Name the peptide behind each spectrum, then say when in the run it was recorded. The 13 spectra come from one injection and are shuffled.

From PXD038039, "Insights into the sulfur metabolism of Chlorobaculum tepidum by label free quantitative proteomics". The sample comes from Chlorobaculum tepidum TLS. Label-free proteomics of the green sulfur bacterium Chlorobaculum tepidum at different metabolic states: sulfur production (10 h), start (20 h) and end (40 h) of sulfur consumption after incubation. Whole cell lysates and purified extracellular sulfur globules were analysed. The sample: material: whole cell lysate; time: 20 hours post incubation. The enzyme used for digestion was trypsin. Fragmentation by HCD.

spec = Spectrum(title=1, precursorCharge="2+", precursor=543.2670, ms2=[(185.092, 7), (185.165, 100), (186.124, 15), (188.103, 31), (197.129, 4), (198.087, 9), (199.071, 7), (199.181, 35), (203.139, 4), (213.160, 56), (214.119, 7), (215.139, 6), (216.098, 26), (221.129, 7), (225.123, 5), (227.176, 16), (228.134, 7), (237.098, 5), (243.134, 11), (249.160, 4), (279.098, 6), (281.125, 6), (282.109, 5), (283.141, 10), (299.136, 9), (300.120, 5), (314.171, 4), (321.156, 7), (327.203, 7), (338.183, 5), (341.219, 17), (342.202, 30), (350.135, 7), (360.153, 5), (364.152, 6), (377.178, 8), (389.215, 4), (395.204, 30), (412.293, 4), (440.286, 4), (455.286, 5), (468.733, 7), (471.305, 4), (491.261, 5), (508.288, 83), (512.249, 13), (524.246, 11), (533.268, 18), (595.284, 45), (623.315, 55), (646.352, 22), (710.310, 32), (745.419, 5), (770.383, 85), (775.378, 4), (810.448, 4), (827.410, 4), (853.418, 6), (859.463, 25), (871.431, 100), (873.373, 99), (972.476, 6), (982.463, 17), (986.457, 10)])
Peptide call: VIYDAFSDR
Probability correct: 99%
Could also be: none in contention
Interpreted peaks:
- a2, 185.165
- b2, 213.160
- internal YDA, 350.135
- y3-NH3, 360.153
- y3, 377.178
- y4, 524.246
- y5, 595.284
- y6, 710.310
- y7, 873.373
- y8, 986.457
Probably mixed in: IINVLGSNGKA, charge 2, m/z 543.32; its peaks: b2 227.176, b3 341.219, y4 389.215, b4 440.286, y6 533.268, y7 646.352, y8 745.419, y9 859.463
tR = 89.8 min

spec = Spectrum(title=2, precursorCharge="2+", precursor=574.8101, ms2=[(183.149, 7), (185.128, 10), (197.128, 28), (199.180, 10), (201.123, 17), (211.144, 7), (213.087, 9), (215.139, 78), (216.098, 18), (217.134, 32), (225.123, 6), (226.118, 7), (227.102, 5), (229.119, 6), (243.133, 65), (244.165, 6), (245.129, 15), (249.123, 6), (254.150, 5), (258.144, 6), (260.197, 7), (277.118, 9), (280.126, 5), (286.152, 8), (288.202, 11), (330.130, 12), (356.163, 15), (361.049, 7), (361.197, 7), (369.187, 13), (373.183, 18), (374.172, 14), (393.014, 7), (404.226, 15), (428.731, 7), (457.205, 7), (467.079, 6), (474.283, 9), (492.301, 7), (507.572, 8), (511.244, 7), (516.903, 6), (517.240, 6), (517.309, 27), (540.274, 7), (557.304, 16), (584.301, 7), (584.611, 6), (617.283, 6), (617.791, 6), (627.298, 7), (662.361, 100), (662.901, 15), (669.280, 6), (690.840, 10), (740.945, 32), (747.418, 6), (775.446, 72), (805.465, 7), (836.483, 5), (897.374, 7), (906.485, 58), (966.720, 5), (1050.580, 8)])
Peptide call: ELMLSTLWR
Probability correct: 99%
Could also be: none in contention
Interpreted peaks:
- internal LS, 201.123
- a2, 215.139
- b2-H2O, 225.123
- b2, 243.133
- b3-H2O, 356.163
- y2, 361.197
- b3, 374.172
- y3, 474.283
- y5, 662.361
- y6, 775.446
- y7, 906.485
tR = 151.5 min

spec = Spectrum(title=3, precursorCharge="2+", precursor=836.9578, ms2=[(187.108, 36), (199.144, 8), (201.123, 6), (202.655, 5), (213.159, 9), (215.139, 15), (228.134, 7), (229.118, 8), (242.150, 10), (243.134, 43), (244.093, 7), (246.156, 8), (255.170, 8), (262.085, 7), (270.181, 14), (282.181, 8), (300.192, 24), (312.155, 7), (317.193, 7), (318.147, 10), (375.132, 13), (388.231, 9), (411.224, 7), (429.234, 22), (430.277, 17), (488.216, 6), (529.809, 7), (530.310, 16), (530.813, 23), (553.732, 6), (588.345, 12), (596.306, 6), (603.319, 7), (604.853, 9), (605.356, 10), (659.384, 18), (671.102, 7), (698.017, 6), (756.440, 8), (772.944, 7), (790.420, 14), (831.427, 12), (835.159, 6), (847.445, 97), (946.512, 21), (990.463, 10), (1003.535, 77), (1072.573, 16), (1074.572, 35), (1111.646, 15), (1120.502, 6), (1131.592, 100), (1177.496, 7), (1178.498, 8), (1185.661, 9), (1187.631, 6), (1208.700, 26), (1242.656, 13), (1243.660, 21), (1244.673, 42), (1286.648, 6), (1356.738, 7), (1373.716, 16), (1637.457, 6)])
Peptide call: SVLELGAGVGMASIAAAR
Probability correct: 99%
Could also be: none in contention
Interpreted peaks:
- b2, 187.108
- internal SI, 201.123
- internal VL, 213.159
- internal LE-CO, 215.139
- internal AGV, 228.134
- internal LGA, 242.150
- internal LE, 243.134
- y2, 246.156
- b3-H2O, 282.181
- b3, 300.192
- y3, 317.193
- y4, 388.231
- b4-H2O, 411.224
- b4, 429.234
- y6, 588.345
- y7, 659.384
- y8, 790.420
- y9, 847.445
- y10, 946.512
- y11, 1003.535
- y12, 1074.572
- y13, 1131.592
- y14, 1244.673
- y15, 1373.716
tR = 147.6 min

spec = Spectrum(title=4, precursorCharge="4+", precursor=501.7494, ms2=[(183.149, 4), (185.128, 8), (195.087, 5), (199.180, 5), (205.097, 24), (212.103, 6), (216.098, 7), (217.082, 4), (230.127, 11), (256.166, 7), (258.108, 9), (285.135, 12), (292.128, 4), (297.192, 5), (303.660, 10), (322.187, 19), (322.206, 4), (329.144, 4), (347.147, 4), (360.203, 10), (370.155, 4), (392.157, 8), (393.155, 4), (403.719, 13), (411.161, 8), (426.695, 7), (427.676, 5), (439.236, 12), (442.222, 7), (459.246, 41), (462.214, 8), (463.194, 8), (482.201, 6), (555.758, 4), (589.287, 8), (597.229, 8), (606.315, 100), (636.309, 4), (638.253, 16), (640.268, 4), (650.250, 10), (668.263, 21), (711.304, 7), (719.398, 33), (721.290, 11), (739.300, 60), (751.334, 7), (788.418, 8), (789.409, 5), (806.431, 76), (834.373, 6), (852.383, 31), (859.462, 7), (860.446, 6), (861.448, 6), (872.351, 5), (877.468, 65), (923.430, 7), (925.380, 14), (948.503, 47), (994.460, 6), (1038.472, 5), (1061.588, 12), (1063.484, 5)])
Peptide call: GFTDGHADAALAASIFHFR
Probability correct: 99%
Could also be: none in contention
Interpreted peaks:
- internal AL, 185.128
- internal GH, 195.087
- b2, 205.097
- internal TD, 217.082
- y3²⁺, 230.127
- internal AAL, 256.166
- internal ADA, 258.108
- internal FH, 285.135
- y4²⁺, 303.660
- y2, 322.187
- internal ADAA, 329.144
- y5²⁺, 360.203
- b8-H2O²⁺, 392.157
- y6²⁺, 403.719
- internal TDGH, 411.161
- b9-H2O²⁺, 427.676
- y7²⁺, 439.236
- y3-NH3, 442.222
- y3, 459.246
- b10-H2O²⁺, 463.194
- y4-NH3, 589.287
- y4, 606.315
- y5, 719.398
- y6-H2O, 788.418
- y6-NH3, 789.409
- y6, 806.431
- y7-H2O, 859.462
- y7-NH3, 860.446
- y7-NH3+i, 861.448
- b9, 872.351
- y7, 877.468
- b10-H2O, 925.380
- y8, 948.503
- b11-H2O, 1038.472
- y9, 1061.588
tR = 160.3 min

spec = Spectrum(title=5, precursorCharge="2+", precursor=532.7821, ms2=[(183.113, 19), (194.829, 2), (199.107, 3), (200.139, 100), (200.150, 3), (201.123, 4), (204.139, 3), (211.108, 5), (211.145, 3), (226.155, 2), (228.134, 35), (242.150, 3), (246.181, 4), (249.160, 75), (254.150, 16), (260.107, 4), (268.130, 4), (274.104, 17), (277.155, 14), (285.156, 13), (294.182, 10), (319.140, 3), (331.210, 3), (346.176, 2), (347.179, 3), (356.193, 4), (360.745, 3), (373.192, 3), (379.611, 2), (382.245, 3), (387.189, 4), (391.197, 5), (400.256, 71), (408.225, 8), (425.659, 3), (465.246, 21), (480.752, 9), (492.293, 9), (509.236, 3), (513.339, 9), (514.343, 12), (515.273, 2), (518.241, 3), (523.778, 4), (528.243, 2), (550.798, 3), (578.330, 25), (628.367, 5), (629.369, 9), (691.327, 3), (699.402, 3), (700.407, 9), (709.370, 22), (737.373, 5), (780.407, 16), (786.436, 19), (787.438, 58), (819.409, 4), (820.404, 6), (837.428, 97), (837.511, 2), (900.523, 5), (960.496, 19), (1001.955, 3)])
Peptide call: NLGAMLGNFK
Probability correct: 99%
Could also be: none in contention
Interpreted peaks:
- a2, 200.139
- b2-NH3, 211.108
- b2, 228.134
- internal LGA, 242.150
- internal GAM, 260.107
- b3-NH3, 268.130
- y2-NH3, 277.155
- b3, 285.156
- y2, 294.182
- internal GNF, 319.140
- b4, 356.193
- internal LGAM, 373.192
- y3-NH3, 391.197
- y3, 408.225
- y4, 465.246
- p-H2O²⁺, 523.778
- y5, 578.330
- y6, 709.370
- y7, 780.407
- y8-NH3, 820.404
- y8, 837.428
tR = 124.3 min

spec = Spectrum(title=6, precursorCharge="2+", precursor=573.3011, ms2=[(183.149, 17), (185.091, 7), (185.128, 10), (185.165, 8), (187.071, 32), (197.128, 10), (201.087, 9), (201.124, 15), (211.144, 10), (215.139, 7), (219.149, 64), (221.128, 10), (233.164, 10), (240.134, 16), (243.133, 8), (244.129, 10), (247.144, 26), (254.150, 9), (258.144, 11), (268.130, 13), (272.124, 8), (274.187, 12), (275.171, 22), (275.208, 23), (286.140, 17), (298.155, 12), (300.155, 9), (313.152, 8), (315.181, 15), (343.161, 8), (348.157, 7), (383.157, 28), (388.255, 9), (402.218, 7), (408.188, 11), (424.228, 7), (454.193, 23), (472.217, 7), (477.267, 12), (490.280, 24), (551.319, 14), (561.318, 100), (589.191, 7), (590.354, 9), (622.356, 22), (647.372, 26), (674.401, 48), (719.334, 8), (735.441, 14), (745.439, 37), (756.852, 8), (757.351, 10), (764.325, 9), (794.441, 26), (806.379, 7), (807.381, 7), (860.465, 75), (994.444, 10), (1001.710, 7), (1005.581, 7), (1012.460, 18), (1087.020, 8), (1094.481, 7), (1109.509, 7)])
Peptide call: EGVDAIAAMLR
Probability correct: 99%
Could also be: none in contention
Interpreted peaks:
- b2, 187.071
- a3, 258.144
- b3-H2O, 268.130
- internal GVD, 272.124
- b3, 286.140
- internal DAI, 300.155
- internal GVDA, 343.161
- b4-H2O, 383.157
- y3-NH3, 402.218
- b5-H2O, 454.193
- y4, 490.280
- y5, 561.318
- y6, 674.401
- y7, 745.439
- y8, 860.465
tR = 138.9 min

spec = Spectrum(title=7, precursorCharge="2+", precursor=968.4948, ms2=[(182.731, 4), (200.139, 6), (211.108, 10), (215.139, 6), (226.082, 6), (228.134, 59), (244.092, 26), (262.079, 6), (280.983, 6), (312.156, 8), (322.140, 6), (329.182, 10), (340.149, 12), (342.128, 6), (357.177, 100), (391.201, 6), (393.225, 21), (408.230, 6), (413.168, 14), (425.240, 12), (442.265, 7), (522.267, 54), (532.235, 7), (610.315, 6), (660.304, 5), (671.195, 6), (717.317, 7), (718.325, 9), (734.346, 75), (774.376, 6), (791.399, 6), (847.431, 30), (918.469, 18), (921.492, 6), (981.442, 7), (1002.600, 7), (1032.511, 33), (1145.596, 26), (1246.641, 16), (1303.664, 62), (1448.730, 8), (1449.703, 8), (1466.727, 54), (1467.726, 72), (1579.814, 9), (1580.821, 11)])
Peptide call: INEIYGTLNALPDEAFR
Probability correct: 99%
Could also be: none in contention
Interpreted peaks:
- a2, 200.139
- b2-NH3, 211.108
- internal TL, 215.139
- internal NE-H2O, 226.082
- b2, 228.134
- internal NE, 244.092
- internal YGT, 322.140
- a3, 329.182
- b3-NH3, 340.149
- internal PDE, 342.128
- b3, 357.177
- y3, 393.225
- internal PDEA, 413.168
- y4, 522.267
- y6-NH3, 717.317
- y6, 734.346
- b7, 791.399
- y7, 847.431
- y8, 918.469
- y9, 1032.511
- y10, 1145.596
- y11, 1246.641
- y12, 1303.664
- y13-H2O, 1448.730
- y13-NH3, 1449.703
- y13, 1466.727
- y13+i, 1467.726
- y14, 1579.814
- y14+i, 1580.821
tR = 149.3 min

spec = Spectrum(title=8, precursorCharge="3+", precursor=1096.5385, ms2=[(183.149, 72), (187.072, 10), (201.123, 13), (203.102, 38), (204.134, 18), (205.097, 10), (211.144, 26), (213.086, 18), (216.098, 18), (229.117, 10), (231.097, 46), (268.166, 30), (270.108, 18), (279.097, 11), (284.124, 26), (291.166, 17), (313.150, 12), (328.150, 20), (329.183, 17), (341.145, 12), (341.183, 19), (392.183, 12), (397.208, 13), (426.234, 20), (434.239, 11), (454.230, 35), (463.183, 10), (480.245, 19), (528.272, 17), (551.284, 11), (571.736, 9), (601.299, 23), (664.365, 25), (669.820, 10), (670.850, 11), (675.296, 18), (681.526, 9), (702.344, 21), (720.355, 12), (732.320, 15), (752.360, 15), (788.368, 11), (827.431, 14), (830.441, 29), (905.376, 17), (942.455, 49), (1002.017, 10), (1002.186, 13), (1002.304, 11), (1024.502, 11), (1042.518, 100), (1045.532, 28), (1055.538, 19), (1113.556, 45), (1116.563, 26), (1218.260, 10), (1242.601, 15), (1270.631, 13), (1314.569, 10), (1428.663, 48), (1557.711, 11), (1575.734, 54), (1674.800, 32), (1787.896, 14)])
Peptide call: TEPIGPDALYDISQIVFGEEAPDKTFYSGK
Probability correct: 99%
Could also be: none in contention
Interpreted peaks:
- internal PI-CO, 183.149
- internal DA, 187.072
- internal IS, 201.123
- a2, 203.102
- y2, 204.134
- internal FG, 205.097
- internal PI, 211.144
- b2-H2O, 213.086
- internal SQ, 216.098
- internal DI, 229.117
- b2, 231.097
- internal PIG, 268.166
- internal GPD, 270.108
- internal YD, 279.097
- internal PDA, 284.124
- y3, 291.166
- b3, 328.150
- internal ISQ, 329.183
- internal GPDA, 341.145
- internal PDK, 341.183
- internal LYD, 392.183
- internal EPIG, 397.208
- y4, 454.230
- internal FGEE, 463.183
- b5-H2O, 480.245
- internal PIGPDA, 551.284
- y5, 601.299
- internal PDALYD, 675.296
- y6, 702.344
- internal PDKTFY, 752.360
- y14²⁺, 788.368
- y7, 830.441
- y9-H2O, 1024.502
- y9, 1042.518
- y10, 1113.556
- y11, 1242.601
- y13, 1428.663
- y14-H2O, 1557.711
- y14, 1575.734
- y15, 1674.800
- y16, 1787.896
tR = 185.4 min

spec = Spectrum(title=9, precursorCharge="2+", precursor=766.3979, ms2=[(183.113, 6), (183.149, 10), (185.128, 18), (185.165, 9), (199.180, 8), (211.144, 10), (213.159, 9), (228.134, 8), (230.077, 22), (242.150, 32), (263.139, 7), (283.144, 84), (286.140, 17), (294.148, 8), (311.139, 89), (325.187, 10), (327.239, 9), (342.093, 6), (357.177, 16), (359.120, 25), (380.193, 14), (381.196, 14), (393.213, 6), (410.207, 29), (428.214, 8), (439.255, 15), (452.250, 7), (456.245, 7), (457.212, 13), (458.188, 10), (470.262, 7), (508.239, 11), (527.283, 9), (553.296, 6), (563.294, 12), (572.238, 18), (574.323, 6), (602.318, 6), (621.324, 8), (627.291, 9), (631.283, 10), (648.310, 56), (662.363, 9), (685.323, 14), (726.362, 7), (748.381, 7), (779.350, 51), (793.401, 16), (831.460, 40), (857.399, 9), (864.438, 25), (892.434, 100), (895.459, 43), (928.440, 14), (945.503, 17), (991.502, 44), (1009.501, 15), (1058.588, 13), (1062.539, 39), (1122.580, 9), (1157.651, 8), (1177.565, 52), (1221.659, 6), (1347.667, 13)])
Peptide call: LAGLDAVIMPGFGDR
Probability correct: 99%
Could also be: none in contention
Interpreted peaks:
- b2, 185.128
- b3, 242.150
- internal GLD, 286.140
- internal AGLD, 357.177
- b5-H2O, 452.250
- b5, 470.262
- y6-NH3, 631.283
- y6, 648.310
- y7, 779.350
- y8, 892.434
- y9, 991.502
- y10, 1062.539
- y11, 1177.565
- y13, 1347.667
Probably mixed in: FYVLNPIIDYM[Oxidation]K, charge 2, m/z 766.40; its peaks: y2 294.148, b2 311.139, b3 410.207, y3 457.212, y4 572.238, y5 685.323, y7 895.459, y8 1009.501, y9 1122.580, y10 1221.659
tR = 158.1 min

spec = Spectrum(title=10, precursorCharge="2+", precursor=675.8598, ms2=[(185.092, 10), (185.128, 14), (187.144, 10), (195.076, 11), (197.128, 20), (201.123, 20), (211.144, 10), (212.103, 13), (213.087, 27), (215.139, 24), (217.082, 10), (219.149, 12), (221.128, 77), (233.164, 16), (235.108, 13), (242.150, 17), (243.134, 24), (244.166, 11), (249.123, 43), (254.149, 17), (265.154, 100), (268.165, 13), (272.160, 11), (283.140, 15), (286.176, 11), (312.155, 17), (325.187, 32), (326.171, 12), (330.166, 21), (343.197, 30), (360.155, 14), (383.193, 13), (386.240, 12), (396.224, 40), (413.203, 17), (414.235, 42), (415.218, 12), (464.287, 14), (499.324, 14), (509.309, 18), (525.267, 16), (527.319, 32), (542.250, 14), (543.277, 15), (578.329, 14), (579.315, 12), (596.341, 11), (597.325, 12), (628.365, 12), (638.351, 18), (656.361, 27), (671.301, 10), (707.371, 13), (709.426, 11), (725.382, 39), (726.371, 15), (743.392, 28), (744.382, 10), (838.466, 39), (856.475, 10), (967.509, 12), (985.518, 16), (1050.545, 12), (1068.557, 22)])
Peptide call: AGLTALESIETFV
Probability correct: 99%
Could also be: none in contention
Interpreted peaks:
- internal AL, 185.128
- internal LT-CO, 187.144
- internal LT-H2O, 197.128
- internal SI, 201.123
- internal LT, 215.139
- internal ES, 217.082
- internal TF-CO, 221.128
- b3, 242.150
- internal LE, 243.134
- internal TF, 249.123
- internal GLT-H2O, 254.149
- y2, 265.154
- internal LTA-H2O, 268.165
- internal GLT, 272.160
- internal LTA, 286.176
- internal LES-H2O, 312.155
- b4-H2O, 325.187
- internal LES, 330.166
- b4, 343.197
- a5, 386.240
- b5-H2O, 396.224
- b5, 414.235
- internal TALE, 415.218
- a6, 499.324
- b6-H2O, 509.309
- b6, 527.319
- a7, 628.365
- b7-H2O, 638.351
- b7, 656.361
- b8-H2O, 725.382
- b8, 743.392
- b9-H2O, 838.466
- b9, 856.475
- b10-H2O, 967.509
- b10, 985.518
- b11-H2O, 1068.557
tR = 180.8 min

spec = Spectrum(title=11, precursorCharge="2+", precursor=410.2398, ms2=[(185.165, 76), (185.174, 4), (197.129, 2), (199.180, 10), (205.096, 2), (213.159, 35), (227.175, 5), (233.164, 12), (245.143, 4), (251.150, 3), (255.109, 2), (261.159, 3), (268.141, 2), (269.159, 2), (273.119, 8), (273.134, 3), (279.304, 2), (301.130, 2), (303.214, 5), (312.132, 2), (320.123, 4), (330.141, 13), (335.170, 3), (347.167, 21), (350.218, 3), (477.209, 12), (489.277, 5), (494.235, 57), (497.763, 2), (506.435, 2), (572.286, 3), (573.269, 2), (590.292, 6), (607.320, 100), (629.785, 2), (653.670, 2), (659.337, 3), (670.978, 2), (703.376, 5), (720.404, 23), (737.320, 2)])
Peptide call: VLLFGDR
Probability correct: 99%
Could also be: none in contention
Interpreted peaks:
- a2, 185.165
- internal LL-CO, 199.180
- internal FG, 205.096
- b2, 213.159
- internal LL, 227.175
- internal LF-CO, 233.164
- internal LF, 261.159
- y2-NH3, 273.119
- internal FGD, 320.123
- y3-NH3, 330.141
- y3, 347.167
- y4-NH3, 477.209
- y4, 494.235
- y5-NH3, 590.292
- y5, 607.320
- y6-NH3, 703.376
- y6, 720.404
tR = 105.9 min

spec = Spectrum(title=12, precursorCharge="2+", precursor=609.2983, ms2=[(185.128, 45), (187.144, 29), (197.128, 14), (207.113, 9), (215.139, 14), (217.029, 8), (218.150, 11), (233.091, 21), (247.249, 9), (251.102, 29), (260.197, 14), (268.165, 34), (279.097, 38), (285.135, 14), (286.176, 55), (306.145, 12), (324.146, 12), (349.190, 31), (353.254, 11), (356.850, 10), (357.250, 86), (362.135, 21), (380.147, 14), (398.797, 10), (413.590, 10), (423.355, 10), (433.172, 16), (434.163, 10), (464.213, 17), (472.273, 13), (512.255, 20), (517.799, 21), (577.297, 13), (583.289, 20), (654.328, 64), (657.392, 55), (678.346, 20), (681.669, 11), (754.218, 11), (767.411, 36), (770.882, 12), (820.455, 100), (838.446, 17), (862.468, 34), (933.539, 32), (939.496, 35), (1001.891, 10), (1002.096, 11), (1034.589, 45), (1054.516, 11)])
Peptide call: YDTAIAAYMAK
Probability correct: 99%
Could also be: none in contention
Interpreted peaks:
- y2, 218.150
- a2, 251.102
- internal TAI-H2O, 268.165
- b2, 279.097
- internal TAI, 286.176
- internal AAY, 306.145
- y3, 349.190
- b3-H2O, 362.135
- b3, 380.147
- b4-H2O, 433.172
- y4, 512.255
- y5, 583.289
- y6, 654.328
- y7, 767.411
- y8, 838.446
- y9, 939.496
- y10, 1054.516
tR = 97.8 min

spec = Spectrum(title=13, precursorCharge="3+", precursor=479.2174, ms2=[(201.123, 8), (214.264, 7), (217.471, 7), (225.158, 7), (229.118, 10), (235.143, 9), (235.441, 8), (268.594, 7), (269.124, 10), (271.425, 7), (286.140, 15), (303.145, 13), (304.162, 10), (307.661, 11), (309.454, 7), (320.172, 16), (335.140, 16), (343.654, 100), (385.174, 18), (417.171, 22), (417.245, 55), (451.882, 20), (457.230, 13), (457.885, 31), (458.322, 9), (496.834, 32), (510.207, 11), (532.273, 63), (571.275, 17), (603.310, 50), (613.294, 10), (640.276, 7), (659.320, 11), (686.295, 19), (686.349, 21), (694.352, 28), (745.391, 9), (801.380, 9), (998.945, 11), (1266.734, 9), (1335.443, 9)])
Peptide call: YRHNDM[Oxidation]ADLER
Probability correct: 99%
Could also be: none in contention
Interpreted peaks:
- b3²⁺, 229.118
- b4²⁺, 286.140
- b2-NH3, 303.145
- y2, 304.162
- b2, 320.172
- b5-NH3²⁺, 335.140
- b5²⁺, 343.654
- b6²⁺, 417.171
- y3, 417.245
- b3, 457.230
- p-CH4SO³⁺, 457.885
- b8²⁺, 510.207
- y4, 532.273
- b4, 571.275
- y5, 603.310
- b5, 686.295
- y6-CH4SO, 686.349
tR = 42.4 min